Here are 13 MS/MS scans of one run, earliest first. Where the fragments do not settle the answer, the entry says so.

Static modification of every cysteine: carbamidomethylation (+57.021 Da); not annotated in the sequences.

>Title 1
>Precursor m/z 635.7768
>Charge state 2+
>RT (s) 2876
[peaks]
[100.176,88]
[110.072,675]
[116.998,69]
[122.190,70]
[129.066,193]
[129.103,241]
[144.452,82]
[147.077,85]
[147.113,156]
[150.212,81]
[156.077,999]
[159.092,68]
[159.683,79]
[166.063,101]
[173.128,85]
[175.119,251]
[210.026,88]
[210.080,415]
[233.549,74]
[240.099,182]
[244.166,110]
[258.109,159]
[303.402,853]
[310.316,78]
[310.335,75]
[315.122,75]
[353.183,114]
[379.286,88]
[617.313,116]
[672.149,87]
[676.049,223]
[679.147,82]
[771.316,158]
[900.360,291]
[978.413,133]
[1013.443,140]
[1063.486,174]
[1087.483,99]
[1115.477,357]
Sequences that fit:
1. EQLEAEAQGHH and a sodium ion in place of a proton (+21.982 Da), position not fixed by the fragments	fairly high, 90%
Neutral mass: 1269.539 Da
What each peak is: 156.077: y1, 771.316: y7, 900.360: y8, 1013.443: y9, 258.109: b2, 978.413: b9, 1115.477: b10, 240.099: b2-H2O, 353.183: b3-H2O, 1087.483: a10, 110.072: imm(H)

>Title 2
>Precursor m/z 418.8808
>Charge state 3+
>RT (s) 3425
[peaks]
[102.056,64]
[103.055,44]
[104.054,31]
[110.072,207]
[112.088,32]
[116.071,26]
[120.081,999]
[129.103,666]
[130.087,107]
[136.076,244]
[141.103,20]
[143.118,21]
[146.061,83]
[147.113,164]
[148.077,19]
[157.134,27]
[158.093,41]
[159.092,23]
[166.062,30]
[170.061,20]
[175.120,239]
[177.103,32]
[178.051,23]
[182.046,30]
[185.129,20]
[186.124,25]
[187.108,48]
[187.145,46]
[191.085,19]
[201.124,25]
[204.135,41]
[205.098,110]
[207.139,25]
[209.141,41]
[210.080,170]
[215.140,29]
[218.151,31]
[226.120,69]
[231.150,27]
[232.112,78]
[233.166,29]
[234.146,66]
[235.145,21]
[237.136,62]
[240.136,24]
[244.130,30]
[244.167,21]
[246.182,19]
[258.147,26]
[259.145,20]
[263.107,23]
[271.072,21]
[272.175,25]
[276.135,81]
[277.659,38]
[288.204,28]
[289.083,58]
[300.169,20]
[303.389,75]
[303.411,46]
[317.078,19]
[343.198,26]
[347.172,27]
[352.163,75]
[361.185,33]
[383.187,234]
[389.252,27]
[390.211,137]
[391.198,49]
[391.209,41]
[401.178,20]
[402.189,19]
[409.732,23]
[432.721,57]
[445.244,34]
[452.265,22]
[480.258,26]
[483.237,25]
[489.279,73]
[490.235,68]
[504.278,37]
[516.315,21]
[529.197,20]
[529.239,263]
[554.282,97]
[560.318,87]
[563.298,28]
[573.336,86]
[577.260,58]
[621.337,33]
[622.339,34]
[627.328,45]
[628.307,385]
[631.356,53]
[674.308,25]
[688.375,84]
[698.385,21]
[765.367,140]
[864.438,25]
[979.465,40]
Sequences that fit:
1. FKDVHVN[Ammonia-loss]GAER	medium, 70%
Neutral mass: 1253.621 Da
What each peak is: 175.120: y1, 529.239: y5, 628.307: y6, 765.367: y7, 383.187: y7^2, 864.438: y8, 432.721: y8^2, 979.465: y9, 490.235: y9^2, 554.282: y10^2, 391.198: b3, 627.328: b5, 158.093: y1-NH3, 259.145: b2-NH3, 343.198: int(KDV), 352.163: int(DVH), 480.258: int(KDVH), 102.056: imm(E), 110.072: imm(H), 112.088: imm(R-NH3), 120.081: imm(F)

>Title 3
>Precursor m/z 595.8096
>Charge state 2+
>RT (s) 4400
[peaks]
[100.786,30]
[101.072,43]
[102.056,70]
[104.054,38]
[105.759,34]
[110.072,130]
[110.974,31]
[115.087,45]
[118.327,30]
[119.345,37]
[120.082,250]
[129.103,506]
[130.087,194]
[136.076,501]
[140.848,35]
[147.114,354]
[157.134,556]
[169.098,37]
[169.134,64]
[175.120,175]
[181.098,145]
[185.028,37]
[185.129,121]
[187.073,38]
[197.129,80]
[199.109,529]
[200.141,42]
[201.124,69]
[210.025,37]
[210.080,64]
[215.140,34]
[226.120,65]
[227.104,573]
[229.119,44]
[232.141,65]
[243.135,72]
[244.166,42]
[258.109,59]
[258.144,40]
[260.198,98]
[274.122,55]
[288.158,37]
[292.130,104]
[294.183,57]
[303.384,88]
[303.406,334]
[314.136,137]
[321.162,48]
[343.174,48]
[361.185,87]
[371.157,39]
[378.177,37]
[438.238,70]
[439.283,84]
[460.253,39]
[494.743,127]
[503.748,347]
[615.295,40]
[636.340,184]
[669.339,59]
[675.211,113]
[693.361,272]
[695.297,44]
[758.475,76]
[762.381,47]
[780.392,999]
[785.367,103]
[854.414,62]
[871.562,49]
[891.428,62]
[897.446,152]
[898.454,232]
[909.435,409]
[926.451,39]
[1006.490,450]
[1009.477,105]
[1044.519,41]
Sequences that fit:
1. ALPESGPTGSFK	high, 99%
Formula: C53H83N13O18 | Precursor error: +5.7 ppm | Neutral mass: 1189.605 Da | Order not shown by the fragments: A1-L2, P7-T8, G9-S10
What each peak is: 147.114: y1, 294.183: y2, 438.238: y4, 636.340: y6, 693.361: y7, 780.392: y8, 909.435: y9, 1006.490: y10, 503.748: y10^2, 185.129: b2, 129.103: y1-H2O, 130.087: y1-NH3, 762.381: y8-H2O, 891.428: y9-H2O, 494.743: y10-H2O^2, 157.134: a2, 181.098: int(PT-H2O), 199.109: int(PT), 227.104: int(PE), 274.122: int(GSF-H2O), 292.130: int(GSF), 314.136: int(PES), 371.157: int(PESG), 102.056: imm(E), 120.082: imm(F)

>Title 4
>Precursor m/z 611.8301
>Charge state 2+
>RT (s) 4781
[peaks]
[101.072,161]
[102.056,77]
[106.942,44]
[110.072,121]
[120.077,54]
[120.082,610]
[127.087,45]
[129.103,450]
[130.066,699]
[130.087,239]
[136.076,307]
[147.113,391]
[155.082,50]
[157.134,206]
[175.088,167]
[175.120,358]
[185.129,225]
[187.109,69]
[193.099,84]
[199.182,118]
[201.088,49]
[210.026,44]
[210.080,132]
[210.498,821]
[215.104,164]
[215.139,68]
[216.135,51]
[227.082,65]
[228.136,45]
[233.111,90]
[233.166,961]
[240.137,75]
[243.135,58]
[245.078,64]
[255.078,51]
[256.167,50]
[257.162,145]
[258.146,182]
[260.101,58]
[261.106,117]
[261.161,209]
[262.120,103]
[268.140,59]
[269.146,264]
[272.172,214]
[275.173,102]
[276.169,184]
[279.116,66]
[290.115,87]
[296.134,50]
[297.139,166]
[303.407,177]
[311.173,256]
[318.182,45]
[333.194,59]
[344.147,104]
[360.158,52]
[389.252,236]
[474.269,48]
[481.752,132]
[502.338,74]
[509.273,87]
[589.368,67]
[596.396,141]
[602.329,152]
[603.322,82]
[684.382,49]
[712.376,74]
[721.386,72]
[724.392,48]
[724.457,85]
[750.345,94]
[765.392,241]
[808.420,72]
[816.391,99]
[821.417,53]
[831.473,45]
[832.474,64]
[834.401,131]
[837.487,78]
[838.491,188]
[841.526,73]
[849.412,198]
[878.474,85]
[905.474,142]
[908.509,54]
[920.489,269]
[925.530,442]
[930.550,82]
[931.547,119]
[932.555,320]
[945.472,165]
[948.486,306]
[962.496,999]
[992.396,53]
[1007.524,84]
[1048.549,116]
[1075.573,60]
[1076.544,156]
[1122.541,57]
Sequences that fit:
1. FIGPSPEVVQK and a sodium ion in place of a proton (+21.982 Da), position not fixed by the fragments	fairly high, 90%
Neutral mass: 1221.646 Da
What each peak is: 147.113: y1, 275.173: y2, 721.386: y6, 808.420: y7, 905.474: y8, 962.496: y9, 481.752: y9^2, 1075.573: y10, 261.161: b2, 318.182: b3, 750.345: b7, 849.412: b8, 948.486: b9, 1076.544: b10, 129.103: y1-H2O, 130.087: y1-NH3, 257.162: y2-H2O, 258.146: y2-NH3, 945.472: y9-NH3, 233.166: a2, 821.417: a8, 920.489: a9, 1048.549: a10, 101.072: imm(Q), 120.082: imm(F)

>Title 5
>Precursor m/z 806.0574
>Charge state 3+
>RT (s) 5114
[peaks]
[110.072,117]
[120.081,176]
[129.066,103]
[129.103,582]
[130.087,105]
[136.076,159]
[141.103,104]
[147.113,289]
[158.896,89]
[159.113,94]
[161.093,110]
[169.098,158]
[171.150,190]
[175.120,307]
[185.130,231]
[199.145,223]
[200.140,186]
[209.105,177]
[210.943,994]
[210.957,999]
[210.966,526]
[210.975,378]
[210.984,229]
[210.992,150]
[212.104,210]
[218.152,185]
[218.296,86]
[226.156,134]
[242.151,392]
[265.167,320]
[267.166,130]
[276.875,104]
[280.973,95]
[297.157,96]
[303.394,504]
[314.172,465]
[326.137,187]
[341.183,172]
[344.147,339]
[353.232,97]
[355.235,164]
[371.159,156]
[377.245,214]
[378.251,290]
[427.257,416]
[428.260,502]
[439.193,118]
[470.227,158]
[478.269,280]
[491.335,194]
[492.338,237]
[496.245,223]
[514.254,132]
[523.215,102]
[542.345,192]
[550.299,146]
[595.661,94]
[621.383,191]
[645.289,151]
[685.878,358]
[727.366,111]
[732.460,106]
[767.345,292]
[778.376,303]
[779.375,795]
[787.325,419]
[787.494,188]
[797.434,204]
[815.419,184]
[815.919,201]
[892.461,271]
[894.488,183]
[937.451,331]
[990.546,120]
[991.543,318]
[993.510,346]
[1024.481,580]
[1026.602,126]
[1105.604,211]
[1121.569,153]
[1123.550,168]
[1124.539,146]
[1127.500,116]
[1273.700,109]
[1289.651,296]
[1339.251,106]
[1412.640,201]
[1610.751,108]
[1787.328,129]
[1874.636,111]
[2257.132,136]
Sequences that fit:
1. APNSSTGGDPKDPAQTLGGDFNAAK	fairly high, 90%
Formula: C101H158N30O39 | Precursor error: +8.3 ppm | Neutral mass: 2415.150 Da | Order not shown by the fragments: A1-P2, N3-D9, P10-D12, P13-A14, G18-D20, F21-A23
What each peak is: 147.113: y1, 218.152: y2, 550.299: y5, 779.375: y8, 892.461: y9, 993.510: y10, 1121.569: y11, 1289.651: y13, 815.419: y16^2, 1124.539: y23^2, 169.098: b2, 787.325: b9, 1127.500: b12, 129.103: y1-H2O, 130.087: y1-NH3, 200.140: y2-H2O, 439.193: b5-H2O, 141.103: a2, 120.081: imm(F), 815.919: y16^2 13C

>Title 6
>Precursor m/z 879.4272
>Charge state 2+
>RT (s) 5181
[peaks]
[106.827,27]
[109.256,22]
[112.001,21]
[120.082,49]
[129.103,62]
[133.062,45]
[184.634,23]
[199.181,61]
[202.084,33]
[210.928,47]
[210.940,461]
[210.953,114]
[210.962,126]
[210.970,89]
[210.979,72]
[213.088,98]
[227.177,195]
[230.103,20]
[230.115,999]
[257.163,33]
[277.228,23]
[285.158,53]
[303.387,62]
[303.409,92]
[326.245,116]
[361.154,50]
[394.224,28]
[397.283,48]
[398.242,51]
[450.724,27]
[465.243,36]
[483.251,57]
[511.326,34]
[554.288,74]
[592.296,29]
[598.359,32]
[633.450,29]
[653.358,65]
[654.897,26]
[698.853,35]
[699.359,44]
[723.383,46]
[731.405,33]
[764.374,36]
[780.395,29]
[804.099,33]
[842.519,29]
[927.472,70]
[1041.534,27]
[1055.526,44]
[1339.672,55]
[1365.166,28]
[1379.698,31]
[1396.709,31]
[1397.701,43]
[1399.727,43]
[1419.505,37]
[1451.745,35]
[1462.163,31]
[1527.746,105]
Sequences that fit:
1. KQHDTLGFQQGVGMPN selected as M+1	high, 99%
Formula: C75H117N23O24S | Neutral mass: 1756.840 Da (M+1 peak) | Order not shown by the fragments: K1-Q2, D4-L6, G11-V12
What each peak is: 133.062: y1, 230.115: y2, 361.154: y3, 257.163: b2, 394.224: b3, 723.383: b6, 780.395: b7, 927.472: b8, 1055.526: b9, 592.296: b10^2, 1339.672: b12, 1396.709: b13, 698.853: b13^2, 1527.746: b14, 764.374: b14^2, 213.088: y2-NH3, 285.158: int(QGV), 120.082: imm(F), 699.359: b13^2 13C, 1397.701: b13 13C

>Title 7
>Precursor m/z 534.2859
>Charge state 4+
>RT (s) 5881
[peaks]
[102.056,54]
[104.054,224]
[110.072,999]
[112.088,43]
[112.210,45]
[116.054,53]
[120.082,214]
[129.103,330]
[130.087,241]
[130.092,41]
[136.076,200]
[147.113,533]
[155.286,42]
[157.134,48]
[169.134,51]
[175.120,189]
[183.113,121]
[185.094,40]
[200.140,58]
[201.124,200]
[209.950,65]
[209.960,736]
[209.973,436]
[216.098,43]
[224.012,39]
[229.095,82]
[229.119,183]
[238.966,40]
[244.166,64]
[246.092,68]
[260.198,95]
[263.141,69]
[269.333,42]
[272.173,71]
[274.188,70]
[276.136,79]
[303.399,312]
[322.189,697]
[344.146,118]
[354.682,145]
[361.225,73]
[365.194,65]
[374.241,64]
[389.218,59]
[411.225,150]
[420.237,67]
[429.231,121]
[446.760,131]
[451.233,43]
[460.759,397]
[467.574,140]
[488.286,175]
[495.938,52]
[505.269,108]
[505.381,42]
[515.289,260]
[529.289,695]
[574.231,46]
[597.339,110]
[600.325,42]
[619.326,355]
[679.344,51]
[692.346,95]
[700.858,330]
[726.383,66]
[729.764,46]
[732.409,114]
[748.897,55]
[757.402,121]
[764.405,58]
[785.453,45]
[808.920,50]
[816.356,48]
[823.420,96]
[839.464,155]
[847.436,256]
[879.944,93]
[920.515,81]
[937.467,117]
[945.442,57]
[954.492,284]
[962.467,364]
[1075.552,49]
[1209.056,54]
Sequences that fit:
1. RRHEEIVHIDDLMNNIK selected as M+2	high, 99%
Formula: C90H150N30O28S | Neutral mass: 2133.114 Da (M+2 peak) | Order not shown by the fragments: R1-E5
What each peak is: 147.113: y1, 260.198: y2, 374.241: y3, 488.286: y4, 619.326: y5, 732.409: y6, 847.436: y7, 962.467: y8, 1075.552: y9, 354.682: b5^2, 411.225: b6^2, 920.515: b7, 460.759: b7^2, 529.289: b8^2, 429.231: b10^3, 700.858: b11^2, 467.574: b11^3, 757.402: b12^2, 505.269: b12^3, 879.944: b14^2, 129.103: y1-H2O, 130.087: y1-NH3, 945.442: y8-NH3, 692.346: b11-NH3^2, 201.124: int(ID-CO), 229.095: int(NN), 229.119: int(ID), 246.092: int(MN), 344.146: int(IDD), 102.056: imm(E), 104.054: imm(M), 110.072: imm(H), 112.088: imm(R-NH3)

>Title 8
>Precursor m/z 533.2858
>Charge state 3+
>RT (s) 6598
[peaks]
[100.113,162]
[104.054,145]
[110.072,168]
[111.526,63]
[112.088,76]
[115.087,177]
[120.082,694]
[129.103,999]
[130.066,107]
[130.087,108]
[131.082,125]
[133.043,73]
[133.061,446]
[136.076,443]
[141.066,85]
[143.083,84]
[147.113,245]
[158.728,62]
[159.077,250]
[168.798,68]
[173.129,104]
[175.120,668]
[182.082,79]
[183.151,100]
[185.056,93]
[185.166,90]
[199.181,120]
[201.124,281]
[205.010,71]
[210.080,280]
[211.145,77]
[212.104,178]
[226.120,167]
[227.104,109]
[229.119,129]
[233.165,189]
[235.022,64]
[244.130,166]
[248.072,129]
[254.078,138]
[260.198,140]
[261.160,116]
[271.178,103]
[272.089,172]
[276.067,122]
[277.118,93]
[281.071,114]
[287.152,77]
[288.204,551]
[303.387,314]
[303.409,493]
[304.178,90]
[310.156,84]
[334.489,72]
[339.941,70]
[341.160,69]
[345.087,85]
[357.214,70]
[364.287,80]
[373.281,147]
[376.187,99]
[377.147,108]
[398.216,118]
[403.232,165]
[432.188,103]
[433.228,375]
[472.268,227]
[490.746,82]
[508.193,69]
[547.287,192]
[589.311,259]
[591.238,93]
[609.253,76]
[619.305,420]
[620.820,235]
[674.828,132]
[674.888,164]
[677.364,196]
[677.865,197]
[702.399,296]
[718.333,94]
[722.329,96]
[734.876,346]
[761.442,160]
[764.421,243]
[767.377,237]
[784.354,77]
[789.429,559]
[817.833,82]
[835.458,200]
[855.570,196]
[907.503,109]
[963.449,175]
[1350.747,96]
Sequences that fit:
1. KDIFIDLNCFRR selected as M+1	high, 99%
Formula: C71H113N21O19S | Neutral mass: 1596.836 Da (M+1 peak) | Order not shown by the fragments: L7-R11
What each peak is: 175.120: y1, 433.228: y6^2, 490.746: y7^2, 547.287: y8^2, 620.820: y9^2, 677.364: y10^2, 734.876: y11^2, 244.130: b2, 357.214: b3, 963.449: y7-NH3, 226.120: b2-H2O, 227.104: b2-NH3, 376.187: int(DIF), 112.088: imm(R-NH3), 120.082: imm(F), 133.043: imm(C(cam)), 677.865: y10^2 13C

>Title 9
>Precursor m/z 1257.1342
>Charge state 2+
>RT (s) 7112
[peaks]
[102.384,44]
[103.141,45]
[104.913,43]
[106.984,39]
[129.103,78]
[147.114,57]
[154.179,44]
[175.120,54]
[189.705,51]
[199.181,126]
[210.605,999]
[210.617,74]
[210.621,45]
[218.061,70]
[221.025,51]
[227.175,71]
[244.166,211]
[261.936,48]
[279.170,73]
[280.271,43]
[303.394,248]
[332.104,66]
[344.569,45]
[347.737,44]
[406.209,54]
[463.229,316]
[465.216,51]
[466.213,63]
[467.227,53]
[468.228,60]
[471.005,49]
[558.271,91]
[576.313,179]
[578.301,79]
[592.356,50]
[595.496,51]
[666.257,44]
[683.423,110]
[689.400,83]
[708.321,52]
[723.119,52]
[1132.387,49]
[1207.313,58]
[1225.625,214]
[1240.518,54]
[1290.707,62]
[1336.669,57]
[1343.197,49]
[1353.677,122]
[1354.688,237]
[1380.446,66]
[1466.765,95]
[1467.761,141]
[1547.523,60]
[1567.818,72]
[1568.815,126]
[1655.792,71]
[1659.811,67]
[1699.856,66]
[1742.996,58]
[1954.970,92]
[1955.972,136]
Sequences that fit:
1. ILGCNPSAMTLQGTNTYLLGSGSR selected as M+2	fairly high, 95%
Formula: C105H175N31O36S2 | Neutral mass: 2512.254 Da (M+2 peak) | Order not shown by the fragments: G3-N5, P6-M9, G13-T16, S21-S23
What each peak is: 175.120: y1, 406.209: y4, 463.229: y5, 576.313: y6, 689.400: y7, 1225.625: y12, 1353.677: y13, 1466.765: y14, 1567.818: y15, 227.175: b2, 558.271: b5, 1659.811: b16, 1336.669: y13-NH3, 199.181: a2, 332.104: int(GCN), 1354.688: y13 13C, 1467.761: y14 13C, 1568.815: y15 13C

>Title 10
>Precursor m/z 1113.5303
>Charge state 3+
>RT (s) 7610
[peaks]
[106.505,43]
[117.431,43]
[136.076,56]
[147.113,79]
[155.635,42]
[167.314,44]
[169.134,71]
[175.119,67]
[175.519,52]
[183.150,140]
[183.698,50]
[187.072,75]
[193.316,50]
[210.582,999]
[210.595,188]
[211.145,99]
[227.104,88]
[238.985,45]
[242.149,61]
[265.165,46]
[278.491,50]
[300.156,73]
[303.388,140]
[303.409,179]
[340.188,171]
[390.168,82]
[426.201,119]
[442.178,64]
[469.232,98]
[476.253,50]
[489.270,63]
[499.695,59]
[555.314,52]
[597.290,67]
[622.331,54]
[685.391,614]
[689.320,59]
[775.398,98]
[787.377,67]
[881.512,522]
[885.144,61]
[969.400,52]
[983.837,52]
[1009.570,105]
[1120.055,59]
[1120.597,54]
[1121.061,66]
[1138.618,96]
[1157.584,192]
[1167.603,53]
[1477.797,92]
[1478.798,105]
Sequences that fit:
1. DALPEYSTFDENM[Oxidation]EAEPLEEGAPVPVNDIK selected as M+3	medium, 80%
2. DALPEYSTFDEN[Deamidated]M[Oxidation]EAEPLEEGAPVPVNDIK selected as M+2	very low, 5%
Neutral mass: 3337.569 Da (M+3 peak)
What each peak is for the first candidate: 147.113: y1, 489.270: y4, 685.391: y6, 881.512: y8, 1009.570: y10, 1138.618: y11, 1477.797: y14, 187.072: b2, 300.156: b3, 689.320: b6, 1120.597: y11-H2O, 340.188: int(LPE), 390.168: int(PEY), 426.201: int(PVND), 469.232: int(EPLE), 597.290: int(PLEEGA), 136.076: imm(Y), 1478.798: y14 13C

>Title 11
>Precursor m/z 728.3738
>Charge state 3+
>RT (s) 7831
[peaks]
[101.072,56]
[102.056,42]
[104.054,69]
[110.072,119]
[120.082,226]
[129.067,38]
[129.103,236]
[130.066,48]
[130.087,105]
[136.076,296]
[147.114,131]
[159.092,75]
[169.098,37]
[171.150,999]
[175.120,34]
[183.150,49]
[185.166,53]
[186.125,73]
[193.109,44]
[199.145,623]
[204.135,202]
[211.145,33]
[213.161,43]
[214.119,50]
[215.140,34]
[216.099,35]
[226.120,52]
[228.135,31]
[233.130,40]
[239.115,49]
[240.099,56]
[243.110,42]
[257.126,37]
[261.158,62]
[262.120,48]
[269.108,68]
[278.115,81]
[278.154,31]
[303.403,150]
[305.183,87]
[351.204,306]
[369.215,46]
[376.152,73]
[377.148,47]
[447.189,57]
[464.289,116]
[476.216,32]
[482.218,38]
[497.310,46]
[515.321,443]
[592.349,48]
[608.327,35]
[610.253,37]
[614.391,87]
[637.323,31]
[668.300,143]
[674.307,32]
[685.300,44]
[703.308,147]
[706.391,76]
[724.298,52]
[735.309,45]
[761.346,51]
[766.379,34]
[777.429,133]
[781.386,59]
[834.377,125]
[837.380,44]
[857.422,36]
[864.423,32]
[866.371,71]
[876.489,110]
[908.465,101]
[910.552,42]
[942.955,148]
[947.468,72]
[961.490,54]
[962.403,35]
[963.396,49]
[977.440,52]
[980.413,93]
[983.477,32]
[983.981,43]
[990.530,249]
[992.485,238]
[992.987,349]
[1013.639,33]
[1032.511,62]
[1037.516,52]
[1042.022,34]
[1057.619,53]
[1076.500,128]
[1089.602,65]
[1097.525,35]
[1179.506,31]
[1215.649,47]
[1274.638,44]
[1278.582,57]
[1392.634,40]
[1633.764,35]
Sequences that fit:
1. VVVGNYREDIEMANQLFGK selected as M+1	high, 99%
Formula: C96H152N26O30S | Neutral mass: 2182.100 Da (M+1 peak) | Order not shown by the fragments: G4-N5, Y6-D9
What each peak is: 147.114: y1, 204.135: y2, 351.204: y3, 464.289: y4, 592.349: y5, 706.391: y6, 777.429: y7, 908.465: y8, 1037.516: y9, 857.422: y14^2, 942.955: y16^2, 992.485: y17^2, 1042.022: y18^2, 199.145: b2, 1032.511: b9, 1274.638: b11, 129.103: y1-H2O, 130.087: y1-NH3, 186.125: y2-H2O, 983.477: y17-H2O^2, 983.981: y17-NH3^2, 171.150: a2, 243.110: int(NQ), 278.115: int(NY), 101.072: imm(Q), 102.056: imm(E), 104.054: imm(M), 120.082: imm(F), 136.076: imm(Y), 992.987: y17^2 13C

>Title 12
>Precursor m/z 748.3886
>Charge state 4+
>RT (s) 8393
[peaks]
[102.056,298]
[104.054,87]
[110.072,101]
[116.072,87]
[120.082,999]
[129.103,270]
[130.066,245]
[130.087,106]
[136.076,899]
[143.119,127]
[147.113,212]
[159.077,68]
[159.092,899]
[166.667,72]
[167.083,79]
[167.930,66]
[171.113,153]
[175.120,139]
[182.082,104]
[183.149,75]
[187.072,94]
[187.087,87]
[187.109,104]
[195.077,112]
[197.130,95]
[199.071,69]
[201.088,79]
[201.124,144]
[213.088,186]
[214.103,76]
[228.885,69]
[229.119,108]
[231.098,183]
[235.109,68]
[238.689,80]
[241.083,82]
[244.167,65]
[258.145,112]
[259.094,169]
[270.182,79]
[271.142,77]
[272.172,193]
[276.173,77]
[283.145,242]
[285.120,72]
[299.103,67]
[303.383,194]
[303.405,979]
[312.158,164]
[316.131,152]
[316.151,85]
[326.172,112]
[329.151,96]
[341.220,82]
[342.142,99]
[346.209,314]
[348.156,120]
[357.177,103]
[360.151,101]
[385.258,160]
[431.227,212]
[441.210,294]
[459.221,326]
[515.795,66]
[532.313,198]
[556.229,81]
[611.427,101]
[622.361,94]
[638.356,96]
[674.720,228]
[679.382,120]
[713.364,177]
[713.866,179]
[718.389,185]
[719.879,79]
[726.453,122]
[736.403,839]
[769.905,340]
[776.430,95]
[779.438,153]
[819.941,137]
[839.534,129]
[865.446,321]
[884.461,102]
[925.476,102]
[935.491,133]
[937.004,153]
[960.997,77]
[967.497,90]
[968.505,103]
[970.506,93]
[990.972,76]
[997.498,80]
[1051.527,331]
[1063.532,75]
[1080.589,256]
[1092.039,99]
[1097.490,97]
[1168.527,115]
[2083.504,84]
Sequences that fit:
1. TGGSGVPDKHGITAFIVETAWEGFSVAQK selected as M+1	fairly high, 90%
Formula: C135H205N35O42 | Neutral mass: 2989.525 Da (M+1 peak) | Order not shown by the fragments: T1-G2, S4-G5, P7-F15, V17-A20, S25-V26, A27-Q28
What each peak is: 147.113: y1, 346.209: y3, 532.313: y5, 679.382: y6, 736.403: y7, 865.446: y8, 1051.527: y9, 925.476: y26^3, 159.077: b2, 360.151: b5, 459.221: b6, 713.364: b15^2, 769.905: b16^2, 129.103: y1-H2O, 130.087: y1-NH3, 258.145: y2-NH3, 718.389: y7-H2O, 285.120: b4-H2O, 342.142: b5-H2O, 441.210: b6-H2O, 960.997: b20-H2O^2, 431.227: a6, 312.158: int(VPD), 102.056: imm(E), 110.072: imm(H), 120.082: imm(F), 159.092: imm(W), 713.866: b15^2 13C

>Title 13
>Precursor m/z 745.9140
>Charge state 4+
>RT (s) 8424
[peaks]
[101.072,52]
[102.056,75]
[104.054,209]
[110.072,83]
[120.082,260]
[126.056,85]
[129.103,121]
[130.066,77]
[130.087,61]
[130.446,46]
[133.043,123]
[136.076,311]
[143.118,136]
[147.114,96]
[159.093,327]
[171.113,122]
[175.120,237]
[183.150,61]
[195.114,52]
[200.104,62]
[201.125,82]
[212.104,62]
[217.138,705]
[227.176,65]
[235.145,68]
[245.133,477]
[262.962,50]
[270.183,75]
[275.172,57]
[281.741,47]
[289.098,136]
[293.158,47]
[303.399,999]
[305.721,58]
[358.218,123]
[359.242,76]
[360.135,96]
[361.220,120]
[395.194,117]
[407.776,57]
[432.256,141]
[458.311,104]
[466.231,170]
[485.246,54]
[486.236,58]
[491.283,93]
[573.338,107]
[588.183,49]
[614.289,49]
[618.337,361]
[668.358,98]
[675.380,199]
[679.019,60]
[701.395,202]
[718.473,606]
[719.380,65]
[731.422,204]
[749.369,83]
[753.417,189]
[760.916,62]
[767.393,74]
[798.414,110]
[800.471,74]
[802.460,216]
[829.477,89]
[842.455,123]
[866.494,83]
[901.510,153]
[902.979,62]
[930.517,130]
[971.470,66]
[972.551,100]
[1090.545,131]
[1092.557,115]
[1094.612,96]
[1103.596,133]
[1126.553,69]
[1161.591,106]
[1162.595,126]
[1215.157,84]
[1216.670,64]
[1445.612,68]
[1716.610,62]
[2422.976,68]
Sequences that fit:
1. MLLPPPNVTGNLHLGHALMATVQDVIAR selected as M+2	fairly high, 85%
Formula: C132H220N38O36S2 | Neutral mass: 2979.627 Da (M+2 peak) | Order not shown by the fragments: M1-L2, P4-A17, I26-A27
What each peak is: 175.120: y1, 359.242: y3, 458.311: y4, 573.338: y5, 701.395: y6, 800.471: y7, 901.510: y8, 972.551: y9, 1103.596: y10, 1216.670: y11, 245.133: b2, 358.218: b3, 217.138: a2, 101.072: imm(Q), 104.054: imm(M), 110.072: imm(H)

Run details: The sample is from Drosophila melanogaster. The proteins had been digested by trypsin. Peptides were fragmented with HCD.